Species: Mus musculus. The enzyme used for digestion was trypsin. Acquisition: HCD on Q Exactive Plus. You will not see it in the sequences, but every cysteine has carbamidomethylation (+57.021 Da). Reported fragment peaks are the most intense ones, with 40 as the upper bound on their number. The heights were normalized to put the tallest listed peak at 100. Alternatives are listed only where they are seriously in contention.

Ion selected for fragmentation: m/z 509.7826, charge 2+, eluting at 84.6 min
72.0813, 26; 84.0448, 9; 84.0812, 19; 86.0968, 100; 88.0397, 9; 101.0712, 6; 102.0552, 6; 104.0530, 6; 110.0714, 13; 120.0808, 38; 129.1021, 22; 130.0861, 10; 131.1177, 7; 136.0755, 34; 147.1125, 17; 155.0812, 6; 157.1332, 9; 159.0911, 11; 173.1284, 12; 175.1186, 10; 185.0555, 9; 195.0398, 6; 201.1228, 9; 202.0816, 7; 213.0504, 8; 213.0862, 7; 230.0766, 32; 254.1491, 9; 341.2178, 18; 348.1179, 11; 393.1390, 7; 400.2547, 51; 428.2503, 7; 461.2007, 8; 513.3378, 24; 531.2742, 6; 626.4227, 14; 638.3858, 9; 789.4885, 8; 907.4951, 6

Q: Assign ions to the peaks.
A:
y1 +K	147.1125
y4 +PGV	400.2547
y5 +L	513.3378
y6 +L	626.4227
y7 +Y	789.4885
b2 +DN	230.0766
b3 +Y	393.1390
y1-18	129.1021
y1-17	130.0861
b2-17	213.0504
a1	88.0397
a2	202.0816
int PG	155.0812
int PGV	254.1491
immonium V	72.0813
immonium K-17	84.0812
immonium L/I	86.0968
immonium Y	136.0755

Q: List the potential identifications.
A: DNYLLPGVK, 0.99

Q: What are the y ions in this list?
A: y1, y4, y5, y6 and y7.